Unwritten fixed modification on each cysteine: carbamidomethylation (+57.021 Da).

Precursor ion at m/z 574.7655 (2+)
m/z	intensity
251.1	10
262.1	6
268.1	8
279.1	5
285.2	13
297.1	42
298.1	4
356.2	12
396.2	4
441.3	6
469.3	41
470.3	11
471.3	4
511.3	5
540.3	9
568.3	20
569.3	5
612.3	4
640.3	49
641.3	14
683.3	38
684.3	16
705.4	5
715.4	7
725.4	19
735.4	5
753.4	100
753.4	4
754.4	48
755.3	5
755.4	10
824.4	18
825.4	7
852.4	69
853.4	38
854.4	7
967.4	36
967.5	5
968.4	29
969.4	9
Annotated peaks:
  297.1 y_2
  396.2 y_3
  285.2 b_2
  511.3 b_4
  640.3 b_5
  753.4 b_6
  852.4 b_7
  967.4 b_8
  279.1 y_2-H2O
  268.1 b_2-NH3
  735.4 b_6-H2O
  612.3 a_5
  725.4 a_6
  824.4 a_7
  641.3 b_5 13C
  853.4 b_7 13C
Putative IDs:
#1 FHPEELVDY (0.99)
Modifications: none | Calculated monoisotopic mass: 1147.5186 Da | Explained intensity: 58% | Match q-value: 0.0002 | Protein: Nucleoside diphosphate kinase A (NME1, P15531) | Order taken from the database: F1-H2, P3-E4

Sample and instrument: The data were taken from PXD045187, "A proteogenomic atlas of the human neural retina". The sample under study is from Homo sapiens. The digestion used chymotrypsin. Acquisition was done on timsTOF Pro 2. Low-resolution MS/MS; allow 0.5 m/z on fragment masses.